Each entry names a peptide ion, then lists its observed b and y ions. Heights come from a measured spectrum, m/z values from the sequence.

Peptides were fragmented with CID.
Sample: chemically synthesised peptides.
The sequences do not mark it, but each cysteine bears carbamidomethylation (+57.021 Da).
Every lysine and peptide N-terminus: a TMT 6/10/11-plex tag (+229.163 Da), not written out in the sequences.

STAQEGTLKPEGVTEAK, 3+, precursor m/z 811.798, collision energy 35
288.681 1 y3^2+
317.202 3 b1
376.276 6 y1
418.250 3 b2
447.313 12 y2
489.287 3 b3
530.298 1 y8^2+
576.355 4 y3
617.346 7 b4
677.403 13 y4
687.903 100 b9^2+
708.927 15 y9^2+
736.430 3 b10^2+
746.388 13 b5
765.469 7 y10^2+
776.472 3 y5
800.951 8 b11^2+
803.410 2 b6
829.462 7 b12^2+
833.493 16 y6
844.503 19 y12^2+
878.996 11 b13^2+
904.457 7 b7
909.025 4 y13^2+
929.520 4 b14^2+
962.536 3 y7
973.054 7 y14^2+
994.041 8 b15^2+
1008.573 6 y15^2+
1017.541 8 b8
1029.560 3 b16^2+
1059.096 8 y16^2+
1059.588 65 y8
1374.799 5 b9
1416.846 1 y9

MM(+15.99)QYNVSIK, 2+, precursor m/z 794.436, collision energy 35
376.276 100 y1
576.392 67 y3
1099.511 67 b7
1212.595 33 b8

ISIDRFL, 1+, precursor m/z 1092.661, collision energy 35
343.254 11 b1
430.286 9 b2
435.271 100 y3
543.370 13 b3
550.298 5 y4
658.397 91 b4
663.382 5 y5
750.414 13 y6
814.498 66 b5
961.567 46 b6

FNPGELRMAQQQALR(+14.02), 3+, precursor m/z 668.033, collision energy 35
189.135 1 y1
302.219 2 y2
373.256 1 y3
377.239 5 b1
414.738 2 y7^2+
480.258 3 y8^2+
491.282 14 b2
501.314 4 y4
522.295 7 b7^2+
558.309 2 y9^2+
587.816 3 b8^2+
588.334 3 b3
623.334 5 b9^2+
629.373 100 y5
645.356 6 b4
679.372 1 y11^2+
687.364 2 b10^2+
707.883 3 y12^2+
751.393 7 b11^2+
756.409 14 y13^2+
757.432 12 y6
774.398 39 b5
813.431 10 y14^2+
815.422 22 b12^2+
828.469 11 y7
850.941 26 b13^2+
887.482 13 b6
907.483 23 b14^2+
959.509 5 y8

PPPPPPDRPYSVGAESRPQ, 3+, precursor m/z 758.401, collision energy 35
244.129 7 y2
327.223 1 b1
400.230 2 y3
424.276 3 b2
465.736 1 y9^2+
487.262 31 y4
521.328 2 b3
542.311 20 b8^2+
590.837 4 b9^2+
616.305 5 y5
618.381 3 b4
672.369 6 b10^2+
673.844 60 y12^2+
687.342 5 y6
715.434 16 b5
715.885 20 b11^2+
731.358 9 y13^2+
744.363 10 y7
765.419 2 b12^2+
779.884 1 y14^2+
793.930 2 b13^2+
828.410 5 y15^2+
829.449 9 b14^2+
843.432 7 y8
876.937 18 y16^2+
893.970 66 b15^2+
925.463 36 y17^2+
927.514 29 b7
930.464 8 y9
937.486 3 b16^2+
973.990 100 y18^2+
1015.536 5 b17^2+
1064.063 4 b18^2+
1093.527 2 y10
1190.580 18 y11
1346.681 4 y12
1461.708 2 y13

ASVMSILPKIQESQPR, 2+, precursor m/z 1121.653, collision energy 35
388.239 8 b2
487.262 26 y4
616.305 2 y5
618.348 20 b4
656.383 10 y9^2+
693.433 1 b9^2+
705.380 40 b5
712.925 6 y10^2+
744.363 7 y6
769.467 1 y11^2+
812.983 7 y12^2+
818.464 38 b6
857.448 9 y7
878.526 19 b12^2+
922.042 2 b13^2+
928.037 3 y14^2+
931.548 50 b7
971.553 11 y15^2+
986.071 12 b14^2+
1028.601 1 b8
1034.597 4 b15^2+
1214.705 4 y8
1311.758 100 y9
1385.859 5 b9
1424.842 39 y10
1498.943 5 b10
1537.926 7 y11
1624.958 13 y12
1627.002 9 b11
1756.044 15 b12
1843.076 1 b13
1855.067 2 y14
1942.099 4 y15
1971.135 2 b14

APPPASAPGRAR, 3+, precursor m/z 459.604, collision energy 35
175.119 13 y1
201.632 4 y3^2+
230.143 21 y4^2+
246.156 4 y2
278.669 29 y5^2+
301.207 34 b1
314.188 11 y6^2+
357.704 16 y7^2+
393.222 4 y8^2+
398.260 25 b2
402.257 10 y3
441.749 52 y9^2+
490.275 13 y10^2+
495.313 6 b3
538.802 100 y11^2+
556.331 41 y5
566.327 17 b10^2+
592.366 2 b4
601.846 25 b11^2+
627.369 3 y6
663.403 7 b5
714.401 7 y7
750.435 5 b6
785.438 4 y8
821.472 9 b7
882.490 2 y9

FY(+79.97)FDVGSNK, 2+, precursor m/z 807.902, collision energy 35
376.276 34 y1
377.239 12 b1
490.319 13 y2
577.351 7 y3
620.268 8 b2
634.372 24 y4
733.441 73 y5
767.337 100 b3
848.468 8 y6
882.364 82 b4
981.432 15 b5
995.536 10 y7
1038.453 7 b6
1125.486 1 b7
1238.566 8 y8
1239.528 9 b8

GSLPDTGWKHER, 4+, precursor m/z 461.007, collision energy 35
175.119 2 y1
287.192 1 b1
304.162 1 y2
328.857 3 y5^3+
374.224 10 b2
381.547 85 y7^3+
399.743 5 y4^2+
419.889 7 y8^3+
441.220 8 y3
452.240 100 y9^3+
487.308 53 b3
489.935 7 y10^3+
492.782 15 y5^2+
518.946 1 y11^3+
521.293 27 y6^2+
556.303 6 b11^3+
571.817 17 y7^2+
629.331 23 y8^2+
677.857 12 y9^2+
699.387 21 b5
700.901 7 b9^2+

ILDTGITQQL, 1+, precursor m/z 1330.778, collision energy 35
456.338 15 b2
489.267 1 y4
571.365 100 b3
602.351 1 y5
659.372 1 y6
672.413 24 b4
729.434 49 b5
760.420 4 y7
842.518 64 b6
875.447 2 y8
943.566 34 b7
988.531 5 y9
1071.625 29 b8
1199.683 31 b9

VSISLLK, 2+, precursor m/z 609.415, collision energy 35
329.239 45 b1
376.276 55 y1
416.271 41 b2
489.360 45 y2
529.355 36 b3
602.444 19 y3
616.387 23 b4
689.476 74 y4
729.471 31 b5
802.560 25 y5
842.555 33 b6
889.592 100 y6

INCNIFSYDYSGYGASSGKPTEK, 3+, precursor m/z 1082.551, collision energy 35
343.254 2 b1
376.276 38 y1
457.297 6 b2
505.318 6 y2
530.842 4 y5^2+
559.353 10 y6^2+
602.869 10 y7^2+
606.366 4 y3
617.328 4 b3
646.385 21 y8^2+
681.903 6 y9^2+
703.419 67 y4
710.414 21 y10^2+
731.371 23 b4
791.946 8 y11^2+
820.456 15 y12^2+
844.455 44 b5
863.972 19 y13^2+
945.504 100 y14^2+
991.523 31 b6
1003.018 17 y15^2+
1060.677 21 y5
1117.698 19 y6
1128.065 10 y17^2+
1201.599 25 y18^2+
1204.730 13 y7
1241.619 6 b8
1258.141 27 y19^2+
1272.117 56 b19^2+
1291.762 17 y8
1315.163 8 y20^2+
1320.644 10 b20^2+
1356.646 52 b9
1362.799 8 y9
1371.168 4 b21^2+
1395.178 10 y21^2+
1419.821 13 y10
1435.689 17 b22^2+
1452.200 8 y22^2+
1519.709 12 b10
1582.884 4 y11
1606.741 4 b11
1639.906 4 y12
1663.762 8 b12
1826.826 2 b13
1890.001 4 y14
1954.884 4 b15